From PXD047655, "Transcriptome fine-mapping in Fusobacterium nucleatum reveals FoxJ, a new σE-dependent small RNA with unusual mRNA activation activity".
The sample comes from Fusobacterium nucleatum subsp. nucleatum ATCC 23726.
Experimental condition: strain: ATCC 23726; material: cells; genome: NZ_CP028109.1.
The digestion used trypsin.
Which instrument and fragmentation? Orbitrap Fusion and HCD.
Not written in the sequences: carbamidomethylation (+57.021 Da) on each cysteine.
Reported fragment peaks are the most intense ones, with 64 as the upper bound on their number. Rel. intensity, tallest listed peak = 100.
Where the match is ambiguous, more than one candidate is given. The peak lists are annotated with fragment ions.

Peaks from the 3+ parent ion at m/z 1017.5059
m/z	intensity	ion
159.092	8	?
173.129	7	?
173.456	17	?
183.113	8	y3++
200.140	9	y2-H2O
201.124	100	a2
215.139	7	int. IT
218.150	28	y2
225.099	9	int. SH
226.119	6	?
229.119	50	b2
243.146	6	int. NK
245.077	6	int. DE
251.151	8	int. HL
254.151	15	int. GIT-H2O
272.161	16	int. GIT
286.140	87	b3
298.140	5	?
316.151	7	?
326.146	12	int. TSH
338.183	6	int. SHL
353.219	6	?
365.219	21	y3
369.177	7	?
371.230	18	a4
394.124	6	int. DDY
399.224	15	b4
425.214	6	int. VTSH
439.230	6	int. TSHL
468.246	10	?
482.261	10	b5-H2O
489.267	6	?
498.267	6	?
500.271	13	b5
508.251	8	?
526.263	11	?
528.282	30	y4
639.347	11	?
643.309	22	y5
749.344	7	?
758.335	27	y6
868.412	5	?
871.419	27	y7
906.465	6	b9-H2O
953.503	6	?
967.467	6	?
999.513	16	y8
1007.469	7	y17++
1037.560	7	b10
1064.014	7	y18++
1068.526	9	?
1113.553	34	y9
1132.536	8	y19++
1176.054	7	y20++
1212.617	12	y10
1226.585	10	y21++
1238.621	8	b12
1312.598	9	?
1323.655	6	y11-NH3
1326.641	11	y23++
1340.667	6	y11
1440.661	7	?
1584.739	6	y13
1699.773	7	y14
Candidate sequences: {"DIGITVTSHLSNLDEDQVNKIDDYFAK": "99%"}
PTMs: none; Theoretical neutral mass: 3049.4880 Da; Share of listed intensity explained: 82%; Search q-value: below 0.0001; From protein: Translation initiation factor IF-2 (infB, Q8R5Z1); Taxon: Fusobacterium nucleatum; Precursor neutral mass: 3049.496 Da; Order taken from the database: D1-I2, S11-N12, E15-D16, A26-K27